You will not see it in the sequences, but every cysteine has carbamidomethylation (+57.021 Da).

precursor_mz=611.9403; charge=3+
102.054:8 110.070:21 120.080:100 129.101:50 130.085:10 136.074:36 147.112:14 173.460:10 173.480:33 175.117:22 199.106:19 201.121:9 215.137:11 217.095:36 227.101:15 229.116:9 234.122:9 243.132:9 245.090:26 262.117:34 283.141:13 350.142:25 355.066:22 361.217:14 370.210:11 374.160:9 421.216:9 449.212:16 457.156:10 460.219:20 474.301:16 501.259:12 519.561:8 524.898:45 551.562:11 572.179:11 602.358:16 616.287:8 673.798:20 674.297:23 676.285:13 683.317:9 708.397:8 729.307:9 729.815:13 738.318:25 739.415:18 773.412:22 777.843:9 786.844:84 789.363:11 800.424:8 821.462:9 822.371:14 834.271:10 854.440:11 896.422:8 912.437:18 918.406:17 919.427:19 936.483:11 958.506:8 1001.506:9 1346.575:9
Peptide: FNPEDDDFDHQLSVR - very high
Modifications: none
Molecular formula: C79H112N22O29
Theoretical neutral mass: 1832.7966 Da
Explained intensity: 54%
Observed mass: 1832.799 Da
Residues the ladder does not order: F1-N2, S13-V14
Fragment ions: Imm-E at 102.054 | Imm-H at 110.070 | Imm-F at 120.080 | y1 at 175.117 | int PE-CO at 199.106 | int LS at 201.121 | int PE at 227.101 | a2 at 234.122 | b2-NH3 at 245.090 | b2 at 262.117 | y3 at 361.217 | y6++ at 370.210 | int PEDD at 457.156 | y4 at 474.301 | y8++ at 501.259 | y13+++ at 524.898 | int PEDDD at 572.179 | y5 at 602.358 | y10++ at 616.287 | y11++ at 673.798 | y11++ M+1 at 674.297 | y12-H2O++ at 729.307 | y12-H2O++ M+1 at 729.815 | y12++ at 738.318 | y6 at 739.415 | y13-H2O++ at 777.843 | y13++ at 786.844 | y7 at 854.440 | y8 at 1001.506 | y11 at 1346.575

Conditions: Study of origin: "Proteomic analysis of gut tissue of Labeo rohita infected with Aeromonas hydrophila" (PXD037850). The sample comes from Labeo rohita. Sample details: material: intestine tissue; treatment: vehicle (PBS injection); time: 48 hours post infection. Enzymatic digestion was performed using trypsin. Data were collected with HCD fragmentation on Orbitrap Fusion.